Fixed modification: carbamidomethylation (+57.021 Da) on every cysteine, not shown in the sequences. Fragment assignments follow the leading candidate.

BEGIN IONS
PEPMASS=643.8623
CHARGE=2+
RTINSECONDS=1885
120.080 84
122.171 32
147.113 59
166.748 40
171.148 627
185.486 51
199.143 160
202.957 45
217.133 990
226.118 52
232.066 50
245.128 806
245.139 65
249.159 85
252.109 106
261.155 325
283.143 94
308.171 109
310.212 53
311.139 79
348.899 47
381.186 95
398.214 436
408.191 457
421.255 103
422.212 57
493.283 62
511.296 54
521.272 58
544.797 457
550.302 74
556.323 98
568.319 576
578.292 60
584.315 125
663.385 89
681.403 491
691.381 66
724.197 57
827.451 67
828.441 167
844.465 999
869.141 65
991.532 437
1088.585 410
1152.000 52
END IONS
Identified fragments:
m/z 147.113: y1
m/z 261.155: y2
m/z 398.214: y3
m/z 511.296: y4
m/z 568.319: y5
m/z 681.403: y6
m/z 844.465: y7
m/z 991.532: y8
m/z 1088.585: y9
m/z 544.797: y9++
m/z 199.143: b2
m/z 381.186: y3-NH3
m/z 493.283: y4-H2O
m/z 171.148: a2
m/z 217.133: int PF-CO
m/z 245.128: int PF
m/z 252.109: int HN
m/z 283.143: int FY-CO
m/z 308.171: int GLH
m/z 311.139: int FY
m/z 408.191: int PFY
m/z 421.255: int IGLH
m/z 422.212: int GLHN
m/z 521.272: int PFYI
m/z 578.292: int PFYIG
m/z 691.381: int PFYIGL
m/z 120.080: immonium F
Possible peptides:
- VVPFYIGLHNK - 99%
Elemental formula: C63H95N15O14
Matched intensity: 86%
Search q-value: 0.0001
From protein: Candidate alpha-glycosidase Glycoside hydrolase family 31 (Fjoh_2746, A5FGA0)
Taxon: Flavobacterium johnsoniae

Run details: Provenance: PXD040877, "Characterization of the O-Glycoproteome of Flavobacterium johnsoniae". The biological material was derived from Flavobacterium johnsoniae UW101. Sample conditions: strain: UW101; material: soluble fraction; extract: SDS-PAGE gel bands, trypsin digest. Proteolysis was carried out with trypsin. Spectra were acquired on Orbitrap Fusion Lumos.